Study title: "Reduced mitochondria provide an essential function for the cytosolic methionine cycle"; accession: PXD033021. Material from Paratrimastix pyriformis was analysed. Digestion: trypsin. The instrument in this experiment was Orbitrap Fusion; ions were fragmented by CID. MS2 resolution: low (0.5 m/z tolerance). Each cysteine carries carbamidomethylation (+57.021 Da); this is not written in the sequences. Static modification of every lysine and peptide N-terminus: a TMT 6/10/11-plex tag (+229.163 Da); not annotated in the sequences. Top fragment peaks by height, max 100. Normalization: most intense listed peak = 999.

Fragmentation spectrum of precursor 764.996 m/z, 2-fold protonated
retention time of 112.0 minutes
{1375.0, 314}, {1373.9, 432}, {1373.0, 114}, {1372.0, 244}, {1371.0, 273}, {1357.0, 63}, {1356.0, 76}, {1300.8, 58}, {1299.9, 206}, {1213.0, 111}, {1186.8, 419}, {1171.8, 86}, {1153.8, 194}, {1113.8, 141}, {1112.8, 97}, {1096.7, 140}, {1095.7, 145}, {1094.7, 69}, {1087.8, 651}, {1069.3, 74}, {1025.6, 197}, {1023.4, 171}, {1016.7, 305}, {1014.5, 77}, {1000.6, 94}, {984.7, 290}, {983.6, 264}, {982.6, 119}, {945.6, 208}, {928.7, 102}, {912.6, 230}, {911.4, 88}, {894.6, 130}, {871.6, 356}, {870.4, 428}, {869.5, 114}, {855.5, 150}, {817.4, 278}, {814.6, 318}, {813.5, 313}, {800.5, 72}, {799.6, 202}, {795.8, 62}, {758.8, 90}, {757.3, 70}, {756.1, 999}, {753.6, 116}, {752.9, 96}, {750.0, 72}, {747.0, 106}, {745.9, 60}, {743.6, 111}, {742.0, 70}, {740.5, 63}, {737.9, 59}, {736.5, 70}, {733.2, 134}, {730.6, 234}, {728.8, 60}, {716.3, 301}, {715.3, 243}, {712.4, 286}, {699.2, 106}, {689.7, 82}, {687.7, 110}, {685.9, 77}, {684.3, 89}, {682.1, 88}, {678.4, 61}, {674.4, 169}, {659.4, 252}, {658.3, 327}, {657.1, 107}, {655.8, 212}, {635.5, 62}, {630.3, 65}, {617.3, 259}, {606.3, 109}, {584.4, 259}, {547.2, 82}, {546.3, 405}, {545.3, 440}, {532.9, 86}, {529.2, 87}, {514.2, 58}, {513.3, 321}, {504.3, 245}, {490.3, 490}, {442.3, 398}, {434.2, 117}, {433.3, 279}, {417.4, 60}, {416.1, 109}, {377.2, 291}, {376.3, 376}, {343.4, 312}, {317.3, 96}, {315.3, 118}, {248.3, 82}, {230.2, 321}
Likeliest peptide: LVAAQSLLQK - confident, 99%
Modified residues: only the fixed ones; Formula: C64[13C]8H127N15[15N]2O18; Share of listed intensity explained: 36%; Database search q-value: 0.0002; Taxon: Paratrimastix pyriformis; Residues whose order the peaks leave open: none
Assigned peaks: 756.1 [parent-18^2+]; 1087.8 [y(8)]; 1186.8 [y(9)]; 442.3 [b(2)]; 376.3 [y(1)]; 513.3 [b(3)]; 343.4 [b(1)]; 1016.7 [y(7)]; 712.4 [b(5)]; 817.4 [y(5)]; 584.4 [b(4)]; 617.3 [y(3)]; 504.3 [y(2)]; 730.6 [y(4)]; 912.6 [b(7)]; 945.6 [y(6)]; 799.6 [b(6)]; 1025.6 [b(8)]; 1153.8 [b(9)]; 894.6 [b(7)-18]; 315.3 [a(1)]; 928.7 [y(6)-17]; 514.2 [b(3) isotope]